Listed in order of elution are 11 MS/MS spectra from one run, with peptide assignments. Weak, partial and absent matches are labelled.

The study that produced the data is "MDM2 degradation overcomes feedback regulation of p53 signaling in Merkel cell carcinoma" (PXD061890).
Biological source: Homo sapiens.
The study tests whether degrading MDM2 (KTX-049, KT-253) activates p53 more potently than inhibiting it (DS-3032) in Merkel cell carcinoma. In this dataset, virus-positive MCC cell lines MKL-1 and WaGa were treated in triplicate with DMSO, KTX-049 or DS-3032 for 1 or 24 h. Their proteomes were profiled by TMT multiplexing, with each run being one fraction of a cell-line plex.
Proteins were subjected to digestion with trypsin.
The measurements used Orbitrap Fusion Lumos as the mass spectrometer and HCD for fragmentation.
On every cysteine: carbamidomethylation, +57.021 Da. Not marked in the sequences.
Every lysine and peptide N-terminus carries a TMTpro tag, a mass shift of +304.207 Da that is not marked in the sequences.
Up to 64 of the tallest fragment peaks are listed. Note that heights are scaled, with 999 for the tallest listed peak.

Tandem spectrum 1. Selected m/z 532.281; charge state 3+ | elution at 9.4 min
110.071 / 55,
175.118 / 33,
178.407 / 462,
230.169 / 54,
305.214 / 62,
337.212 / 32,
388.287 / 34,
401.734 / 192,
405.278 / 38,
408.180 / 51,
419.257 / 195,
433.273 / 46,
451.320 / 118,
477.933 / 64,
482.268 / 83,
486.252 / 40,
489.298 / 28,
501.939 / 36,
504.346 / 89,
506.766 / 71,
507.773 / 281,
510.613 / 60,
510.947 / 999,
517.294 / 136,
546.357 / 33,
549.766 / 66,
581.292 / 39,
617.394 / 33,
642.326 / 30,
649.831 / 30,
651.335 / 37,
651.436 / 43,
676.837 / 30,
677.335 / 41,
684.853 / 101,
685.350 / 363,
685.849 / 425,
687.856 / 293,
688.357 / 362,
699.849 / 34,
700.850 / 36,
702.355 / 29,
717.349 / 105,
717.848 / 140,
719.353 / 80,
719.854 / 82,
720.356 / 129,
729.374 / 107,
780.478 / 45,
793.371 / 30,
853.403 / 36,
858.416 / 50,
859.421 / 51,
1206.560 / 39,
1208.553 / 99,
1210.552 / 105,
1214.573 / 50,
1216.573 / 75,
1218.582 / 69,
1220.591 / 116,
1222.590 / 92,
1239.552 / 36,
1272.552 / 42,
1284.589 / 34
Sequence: not identified

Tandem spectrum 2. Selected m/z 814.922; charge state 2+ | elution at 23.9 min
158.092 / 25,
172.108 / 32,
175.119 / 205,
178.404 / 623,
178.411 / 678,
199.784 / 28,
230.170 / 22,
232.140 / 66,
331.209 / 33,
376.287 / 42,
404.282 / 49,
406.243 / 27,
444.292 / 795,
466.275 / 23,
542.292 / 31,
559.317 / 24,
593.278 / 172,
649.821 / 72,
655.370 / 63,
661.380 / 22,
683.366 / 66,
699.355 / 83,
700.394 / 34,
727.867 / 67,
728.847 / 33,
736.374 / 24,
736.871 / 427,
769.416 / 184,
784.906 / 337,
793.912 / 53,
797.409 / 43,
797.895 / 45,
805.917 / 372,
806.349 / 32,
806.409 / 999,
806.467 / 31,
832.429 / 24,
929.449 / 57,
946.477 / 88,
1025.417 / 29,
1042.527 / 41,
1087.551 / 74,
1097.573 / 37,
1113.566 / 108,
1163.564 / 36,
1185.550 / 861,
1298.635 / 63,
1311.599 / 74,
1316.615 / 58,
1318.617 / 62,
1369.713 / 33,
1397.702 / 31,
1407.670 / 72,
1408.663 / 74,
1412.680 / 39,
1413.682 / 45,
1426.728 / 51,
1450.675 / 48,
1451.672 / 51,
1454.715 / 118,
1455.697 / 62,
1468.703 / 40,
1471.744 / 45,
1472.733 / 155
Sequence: VQENCIDLVGR, carrying a sodium ion in place of a proton (+21.982 Da) at an undetermined site
Estimated confidence: 90%
Ions assigned: 158.092 y1-NH3, 175.119 y1, 232.140 y2, 331.209 y3, 376.287 a1, 404.282 b1, 444.292 y4, 542.292 y5-NH3, 559.317 y5, 655.370 a3, 683.366 b3, 769.416 a4, 797.409 b4, 805.917 precursor-H2O^2+, 806.409 precursor-NH3^2+, 832.429 y7, 929.449 y8-NH3, 946.477 y8, 1185.550 b7, 1298.635 b8, 1369.713 a9, 1397.702 b9, 1426.728 a10, 1454.715 b10

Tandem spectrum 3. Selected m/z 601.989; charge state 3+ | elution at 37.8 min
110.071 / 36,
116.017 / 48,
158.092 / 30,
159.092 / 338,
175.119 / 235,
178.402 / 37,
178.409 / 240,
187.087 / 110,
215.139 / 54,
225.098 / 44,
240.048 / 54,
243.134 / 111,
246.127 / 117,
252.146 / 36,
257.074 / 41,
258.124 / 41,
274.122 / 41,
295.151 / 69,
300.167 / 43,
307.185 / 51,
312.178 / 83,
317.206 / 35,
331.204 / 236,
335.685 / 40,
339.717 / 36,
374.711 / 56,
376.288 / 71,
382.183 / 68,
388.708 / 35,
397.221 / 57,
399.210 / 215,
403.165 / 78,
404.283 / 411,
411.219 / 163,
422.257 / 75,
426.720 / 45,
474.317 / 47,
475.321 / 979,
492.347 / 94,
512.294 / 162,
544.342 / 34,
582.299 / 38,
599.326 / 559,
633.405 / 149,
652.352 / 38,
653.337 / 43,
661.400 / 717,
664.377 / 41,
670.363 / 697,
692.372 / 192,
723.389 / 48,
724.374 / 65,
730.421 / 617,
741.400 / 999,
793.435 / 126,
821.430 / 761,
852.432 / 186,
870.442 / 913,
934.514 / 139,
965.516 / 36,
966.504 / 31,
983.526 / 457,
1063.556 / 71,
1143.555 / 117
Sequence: VAWCLEAASLSHR
Estimated confidence: 99%
Ions assigned: 110.071 imm. H, 158.092 y1-NH3, 159.092 imm. W, 175.119 y1, 215.139 int(LE-CO), 225.098 int(SH), 243.134 int(LE), 246.127 int(CL-CO), 258.124 int(AW), 274.122 int(CL), 295.151 y2-NH3, 300.167 y5^2+, 312.178 y2, 335.685 y6^2+, 376.288 a1, 382.183 y3-NH3, 399.210 y3, 403.165 int(CLE), 404.283 b1, 426.720 y8-H2O^2+, 475.321 b2, 512.294 y4, 582.299 y5-NH3, 599.326 y5, 633.405 a3, 652.352 y6-H2O, 653.337 y6-NH3, 661.400 b3, 670.363 y6, 723.389 y7-H2O, 724.374 y7-NH3, 741.400 y7, 793.435 a4, 821.430 b4, 852.432 y8-H2O, 870.442 y8, 934.514 b5, 965.516 y9-H2O, 966.504 y9-NH3, 983.526 y9, 1063.556 b6, 1143.555 y10

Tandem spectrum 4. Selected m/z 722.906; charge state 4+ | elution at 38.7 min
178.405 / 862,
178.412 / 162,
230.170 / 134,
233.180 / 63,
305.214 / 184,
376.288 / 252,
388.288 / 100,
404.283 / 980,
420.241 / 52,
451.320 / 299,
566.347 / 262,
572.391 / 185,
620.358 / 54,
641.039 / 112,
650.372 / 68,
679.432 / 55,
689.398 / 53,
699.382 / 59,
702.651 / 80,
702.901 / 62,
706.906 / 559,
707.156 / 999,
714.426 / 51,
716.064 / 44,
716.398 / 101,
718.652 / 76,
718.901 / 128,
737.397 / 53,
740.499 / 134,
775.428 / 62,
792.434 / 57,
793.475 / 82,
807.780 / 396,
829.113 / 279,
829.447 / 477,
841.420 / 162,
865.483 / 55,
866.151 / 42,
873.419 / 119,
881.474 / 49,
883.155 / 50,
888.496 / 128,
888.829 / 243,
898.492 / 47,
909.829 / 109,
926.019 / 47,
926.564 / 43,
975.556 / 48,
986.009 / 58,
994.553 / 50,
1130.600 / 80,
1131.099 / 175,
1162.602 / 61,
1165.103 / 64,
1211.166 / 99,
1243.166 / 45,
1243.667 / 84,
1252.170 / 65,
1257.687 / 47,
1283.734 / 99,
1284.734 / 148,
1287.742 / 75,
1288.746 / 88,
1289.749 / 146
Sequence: VPPIKPNAGEESVM(+15.99)NLDK + a sodium ion in place of a proton (+21.982 Da) (site open)
Estimated confidence: 40%
Other possibilities: other [60%]
Ions assigned: 305.214 cleaved tag, 376.288 a1, 404.283 b1, 451.320 y1, 566.347 y2, 572.391 b5^2+, 679.432 y3, 706.906 precursor-CH4SO^4+, 707.156 precursor-CH4SO^4+ iso1, 718.652 precursor-NH3^4+, 718.901 precursor-NH3^4+ iso1, 740.499 int(PPIK), 793.475 y4, 829.113 y17^3+, 829.447 y17^3+ iso1, 841.420 y13-CH4SO^2+, 873.419 y13^2+, 1211.166 y17-CH4SO^2+, 1243.166 y17^2+, 1243.667 y17^2+ iso1

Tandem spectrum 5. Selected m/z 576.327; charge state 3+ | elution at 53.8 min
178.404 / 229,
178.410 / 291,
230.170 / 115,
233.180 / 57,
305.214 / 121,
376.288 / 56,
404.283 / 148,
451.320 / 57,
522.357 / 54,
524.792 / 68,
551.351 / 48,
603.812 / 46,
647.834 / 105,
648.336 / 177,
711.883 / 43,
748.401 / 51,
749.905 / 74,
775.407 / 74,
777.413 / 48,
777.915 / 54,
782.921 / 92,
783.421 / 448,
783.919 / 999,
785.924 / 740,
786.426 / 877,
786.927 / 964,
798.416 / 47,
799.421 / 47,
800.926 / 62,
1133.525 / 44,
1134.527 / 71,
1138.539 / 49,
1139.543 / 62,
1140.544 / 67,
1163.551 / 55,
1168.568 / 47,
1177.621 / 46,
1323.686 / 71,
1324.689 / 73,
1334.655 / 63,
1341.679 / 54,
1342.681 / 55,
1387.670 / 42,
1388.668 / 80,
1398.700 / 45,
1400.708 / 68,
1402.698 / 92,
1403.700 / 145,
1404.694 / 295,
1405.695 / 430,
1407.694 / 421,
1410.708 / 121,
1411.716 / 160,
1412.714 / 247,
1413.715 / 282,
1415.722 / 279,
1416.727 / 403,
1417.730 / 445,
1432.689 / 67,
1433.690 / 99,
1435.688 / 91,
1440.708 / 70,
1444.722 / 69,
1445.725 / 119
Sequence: unknown

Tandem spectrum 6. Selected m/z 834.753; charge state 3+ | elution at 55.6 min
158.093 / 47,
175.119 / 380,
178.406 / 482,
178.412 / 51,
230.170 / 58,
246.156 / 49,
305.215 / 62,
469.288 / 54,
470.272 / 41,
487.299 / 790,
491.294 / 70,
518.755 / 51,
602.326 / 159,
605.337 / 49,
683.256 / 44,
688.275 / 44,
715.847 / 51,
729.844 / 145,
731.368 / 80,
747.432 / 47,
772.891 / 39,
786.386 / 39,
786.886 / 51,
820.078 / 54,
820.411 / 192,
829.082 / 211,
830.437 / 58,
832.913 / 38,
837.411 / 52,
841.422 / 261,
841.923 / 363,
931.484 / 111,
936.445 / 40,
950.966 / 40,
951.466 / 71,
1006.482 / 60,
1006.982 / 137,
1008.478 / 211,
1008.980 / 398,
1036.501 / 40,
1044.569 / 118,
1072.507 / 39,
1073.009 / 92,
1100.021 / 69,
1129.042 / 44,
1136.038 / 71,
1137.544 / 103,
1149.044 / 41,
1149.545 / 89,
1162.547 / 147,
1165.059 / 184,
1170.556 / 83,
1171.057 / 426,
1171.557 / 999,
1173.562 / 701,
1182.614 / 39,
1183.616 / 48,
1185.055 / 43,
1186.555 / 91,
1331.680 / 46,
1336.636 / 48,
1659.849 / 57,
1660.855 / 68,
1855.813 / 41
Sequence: WNTDNTLGTEITVEDQLAR plus a sodium ion in place of a proton (+21.982 Da), site not determined
Estimated confidence: 90%
Ions assigned: 158.093 y1-NH3, 175.119 y1, 246.156 y2, 305.215 cleaved tag, 469.288 y4-H2O, 470.272 y4-NH3, 487.299 y4, 491.294 b1, 602.326 y5, 605.337 b2, 731.368 y6, 829.082 precursor-NH3^3+, 830.437 y7, 931.484 y8, 1006.482 y18^2+, 1006.982 y18^2+ iso1, 1044.569 y9, 1331.680 y12, 1659.849 y15, 1660.855 y15 iso1

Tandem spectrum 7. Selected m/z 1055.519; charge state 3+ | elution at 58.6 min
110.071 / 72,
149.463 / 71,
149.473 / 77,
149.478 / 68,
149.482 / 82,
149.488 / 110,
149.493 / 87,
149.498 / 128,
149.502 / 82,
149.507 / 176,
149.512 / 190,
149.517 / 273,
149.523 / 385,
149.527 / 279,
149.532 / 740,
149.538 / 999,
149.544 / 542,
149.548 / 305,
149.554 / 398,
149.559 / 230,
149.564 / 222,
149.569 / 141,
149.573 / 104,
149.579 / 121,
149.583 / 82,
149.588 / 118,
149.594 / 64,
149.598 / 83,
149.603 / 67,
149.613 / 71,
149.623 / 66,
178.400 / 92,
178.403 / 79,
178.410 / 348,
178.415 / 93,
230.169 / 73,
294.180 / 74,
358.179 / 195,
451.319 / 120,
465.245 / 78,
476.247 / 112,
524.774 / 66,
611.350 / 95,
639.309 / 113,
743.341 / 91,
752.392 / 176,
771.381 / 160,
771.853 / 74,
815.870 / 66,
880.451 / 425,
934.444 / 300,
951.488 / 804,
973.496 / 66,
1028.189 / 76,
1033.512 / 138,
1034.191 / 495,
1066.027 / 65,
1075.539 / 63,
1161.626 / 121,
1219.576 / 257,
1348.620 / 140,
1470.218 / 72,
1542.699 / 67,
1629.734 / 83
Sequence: CSSLQAPIM(+15.99)LLSGHEGEVYCCK picked at isotope +1
Estimated confidence: 90%
Ions assigned: 110.071 imm. H, 358.179 int(PIM(+15.99)), 451.319 y1, 465.245 b1, 611.350 y2, 639.309 b3, 743.341 y9^2+, 752.392 b4, 771.381 y3, 771.853 y10^2+, 880.451 b5, 934.444 y4, 951.488 b6, 1033.512 y5, 1066.027 b17^2+, 1161.626 b8, 1219.576 y7, 1348.620 y8, 1542.699 y10, 1629.734 y11

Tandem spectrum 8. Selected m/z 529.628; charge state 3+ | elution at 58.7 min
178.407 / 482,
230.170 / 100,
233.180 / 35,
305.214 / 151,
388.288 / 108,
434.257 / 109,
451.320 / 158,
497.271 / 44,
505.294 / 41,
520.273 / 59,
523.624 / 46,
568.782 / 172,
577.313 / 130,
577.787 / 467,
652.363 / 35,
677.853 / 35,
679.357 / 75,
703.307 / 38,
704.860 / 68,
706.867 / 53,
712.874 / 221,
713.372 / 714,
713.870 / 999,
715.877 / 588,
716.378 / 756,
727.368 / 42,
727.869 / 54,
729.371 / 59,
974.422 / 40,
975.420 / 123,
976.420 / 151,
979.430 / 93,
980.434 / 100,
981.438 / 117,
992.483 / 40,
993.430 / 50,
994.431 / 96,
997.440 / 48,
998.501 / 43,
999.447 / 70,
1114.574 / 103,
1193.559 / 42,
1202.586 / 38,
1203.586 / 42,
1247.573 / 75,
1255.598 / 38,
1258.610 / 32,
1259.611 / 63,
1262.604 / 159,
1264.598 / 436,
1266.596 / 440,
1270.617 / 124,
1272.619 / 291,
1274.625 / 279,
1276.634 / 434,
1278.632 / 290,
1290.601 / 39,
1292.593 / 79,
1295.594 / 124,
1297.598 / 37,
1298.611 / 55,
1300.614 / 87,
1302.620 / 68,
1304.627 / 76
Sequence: none found

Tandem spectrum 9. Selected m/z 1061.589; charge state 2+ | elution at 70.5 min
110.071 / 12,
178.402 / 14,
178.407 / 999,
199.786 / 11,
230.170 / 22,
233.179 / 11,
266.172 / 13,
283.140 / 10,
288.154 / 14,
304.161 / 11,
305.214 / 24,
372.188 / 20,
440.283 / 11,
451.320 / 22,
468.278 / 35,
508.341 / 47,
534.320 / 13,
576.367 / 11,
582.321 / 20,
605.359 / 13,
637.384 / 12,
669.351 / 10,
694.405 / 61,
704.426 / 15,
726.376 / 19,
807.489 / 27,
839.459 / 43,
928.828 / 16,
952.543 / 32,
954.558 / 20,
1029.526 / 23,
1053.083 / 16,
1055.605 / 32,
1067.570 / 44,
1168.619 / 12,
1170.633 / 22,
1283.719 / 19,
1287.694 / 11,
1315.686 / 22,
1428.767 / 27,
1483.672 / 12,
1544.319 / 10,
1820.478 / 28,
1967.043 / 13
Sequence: YNSGLLDTFIGEGK
Estimated confidence: 99%
Ions assigned: 305.214 cleaved tag, 372.188 int(NSGL), 440.283 a1, 451.320 y1, 468.278 b1, 508.341 y2, 582.321 b2, 637.384 y3, 669.351 b3, 694.405 y4, 726.376 b4, 807.489 y5, 839.459 b5, 952.543 b6, 954.558 y6, 1053.083 precursor-NH3^2+, 1055.605 y7, 1067.570 b7, 1168.619 b8, 1170.633 y8, 1283.719 y9, 1287.694 a9, 1315.686 b9, 1428.767 b10

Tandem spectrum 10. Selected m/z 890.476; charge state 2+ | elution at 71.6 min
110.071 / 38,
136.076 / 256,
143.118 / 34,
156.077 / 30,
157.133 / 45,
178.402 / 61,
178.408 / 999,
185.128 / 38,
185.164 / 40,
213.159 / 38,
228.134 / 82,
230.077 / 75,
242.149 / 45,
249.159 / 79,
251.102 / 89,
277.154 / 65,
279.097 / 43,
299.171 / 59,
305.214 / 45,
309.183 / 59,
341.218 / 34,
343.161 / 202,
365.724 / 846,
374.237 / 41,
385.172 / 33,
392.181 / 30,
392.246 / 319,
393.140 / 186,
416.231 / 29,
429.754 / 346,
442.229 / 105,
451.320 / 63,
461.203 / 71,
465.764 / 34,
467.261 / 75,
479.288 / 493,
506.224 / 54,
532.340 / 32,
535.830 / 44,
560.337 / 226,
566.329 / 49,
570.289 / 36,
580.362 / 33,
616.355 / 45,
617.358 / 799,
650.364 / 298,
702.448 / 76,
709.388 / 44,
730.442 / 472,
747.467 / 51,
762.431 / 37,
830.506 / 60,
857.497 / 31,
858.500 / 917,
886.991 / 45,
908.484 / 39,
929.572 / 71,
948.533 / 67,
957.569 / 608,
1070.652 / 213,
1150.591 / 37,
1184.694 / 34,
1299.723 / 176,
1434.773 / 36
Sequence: SPAGLQVLNDYLAD
Estimated confidence: 99%
Ions assigned: 136.076 imm. Y, 157.133 int(LA-CO), 185.128 int(LA), 185.164 int(VL-CO), 213.159 int(VL), 228.134 int(QV), 230.077 int(ND), 242.149 int(LQ), 249.159 int(YL-CO), 251.102 int(DY-CO), 277.154 int(YL), 279.097 int(DY), 299.171 int(GLQ), 305.214 cleaved tag, 341.218 int(LQV), 343.161 int(LND), 392.181 int(DYL), 392.246 b1, 393.140 int(NDY), 442.229 int(VLND), 467.261 int(PAGLQ), 506.224 int(LNDY), 532.340 a3, 560.337 b3, 566.329 int(PAGLQV), 617.358 b4, 702.448 a5, 730.442 b5, 830.506 a6, 858.500 b6, 929.572 a7, 957.569 b7, 1070.652 b8, 1184.694 b9, 1299.723 b10

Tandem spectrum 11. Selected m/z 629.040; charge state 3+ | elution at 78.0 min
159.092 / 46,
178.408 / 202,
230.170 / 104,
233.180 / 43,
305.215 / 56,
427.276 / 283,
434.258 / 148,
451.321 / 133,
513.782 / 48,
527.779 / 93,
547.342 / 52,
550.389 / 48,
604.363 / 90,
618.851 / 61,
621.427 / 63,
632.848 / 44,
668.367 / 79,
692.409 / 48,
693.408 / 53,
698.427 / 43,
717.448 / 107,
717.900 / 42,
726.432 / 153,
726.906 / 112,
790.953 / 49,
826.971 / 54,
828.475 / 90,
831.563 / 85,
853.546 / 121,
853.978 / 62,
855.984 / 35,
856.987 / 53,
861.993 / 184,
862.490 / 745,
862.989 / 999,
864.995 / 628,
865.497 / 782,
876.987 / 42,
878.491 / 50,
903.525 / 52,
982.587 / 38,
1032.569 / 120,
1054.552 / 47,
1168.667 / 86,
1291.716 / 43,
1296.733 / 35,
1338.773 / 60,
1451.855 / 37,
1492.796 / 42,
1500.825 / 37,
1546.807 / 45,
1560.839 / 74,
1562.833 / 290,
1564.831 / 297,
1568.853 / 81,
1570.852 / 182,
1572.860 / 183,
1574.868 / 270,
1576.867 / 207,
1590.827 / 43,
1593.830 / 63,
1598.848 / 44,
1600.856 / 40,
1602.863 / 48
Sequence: ELGIWEPLAVK with a sodium ion in place of a proton (+21.982 Da) (unlocalised)
Estimated confidence: 40%
Other possibilities: other [60%]
Ions assigned: 159.092 imm. W, 305.215 cleaved tag, 434.258 b1, 451.321 y1, 547.342 b2, 550.389 y2, 604.363 b3, 621.427 y3, 717.448 b4, 726.432 y10^2+, 831.563 y5, 903.525 b5, 982.587 y6, 1054.552 b6, 1168.667 y7, 1338.773 y9, 1451.855 y10